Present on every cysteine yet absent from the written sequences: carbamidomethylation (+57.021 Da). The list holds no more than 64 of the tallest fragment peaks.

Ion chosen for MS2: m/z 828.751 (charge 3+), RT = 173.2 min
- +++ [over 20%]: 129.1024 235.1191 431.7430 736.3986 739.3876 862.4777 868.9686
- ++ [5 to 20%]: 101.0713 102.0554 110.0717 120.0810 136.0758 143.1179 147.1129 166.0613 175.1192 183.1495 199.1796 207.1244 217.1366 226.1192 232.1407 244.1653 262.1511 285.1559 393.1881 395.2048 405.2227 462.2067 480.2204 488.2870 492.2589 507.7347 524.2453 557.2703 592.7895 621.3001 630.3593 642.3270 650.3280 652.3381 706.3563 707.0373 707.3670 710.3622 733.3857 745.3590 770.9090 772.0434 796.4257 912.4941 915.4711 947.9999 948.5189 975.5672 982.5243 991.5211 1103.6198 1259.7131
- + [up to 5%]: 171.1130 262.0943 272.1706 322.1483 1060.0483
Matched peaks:
y1 +R: 175.1192
y2 +G: 232.1407
y3 +Y: 395.2048
y4 +E: 524.2453
y5 +K: 652.3381
y7 +PL: 862.4777
y7 2+: 431.7430
y8 +I: 975.5672
y8 2+: 488.2870
y9 +Q: 1103.6198
y11 +GV: 1259.7131
y11 2+: 630.3593
y13 2+ +PD: 736.3986
y21 3+: 772.0434
b2 +GI: 171.1130
b4 +PH: 405.2227
b5 +S: 492.2589
b7 +AS: 650.3280
y14-H3PO4 2+: 770.9090
y16-H3PO4 2+: 868.9686
y17-H3PO4 2+: 912.4941
y18-H3PO4 2+: 947.9999
y19-H3PO4 2+: 991.5211
y20-H3PO4 2+: 1060.0483
b10-H3PO4: 915.4711
b13-H3PO4 2+: 592.7895
b14-H3PO4 2+: 642.3270
b15-H3PO4 2+: 706.3563
a2: 143.1179
internal PH-CO: 207.1244
internal PH: 235.1191
internal GVQ: 285.1559
internal PHSA: 393.1881
internal PHSAS: 480.2204
imm Q: 101.0713
imm E: 102.0554
imm H: 110.0717
imm Y: 136.0758
Proposed peptide: GIPHSASPVS(ph)PDGVQIPLKEYGR - 99%
Modified residues: phosphorylation on S10 | Intensity explained: 70% | Cleavages seen: 14 of 22 | Source protein: Inactive rhomboid protein 2 (RHBDF2, Q6PJF5) | Neutral mass: 2483.231 Da | Stretches of unproven order: G1-I2, P3-H4, A6-S7, P8-S10, P11-D12, G13-V14, P17-L18

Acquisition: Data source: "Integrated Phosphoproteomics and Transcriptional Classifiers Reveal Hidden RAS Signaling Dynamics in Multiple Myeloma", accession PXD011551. The biological material was derived from Homo sapiens. Digest: trypsin. Instrument: Q Exactive Plus (fragmentation by HCD).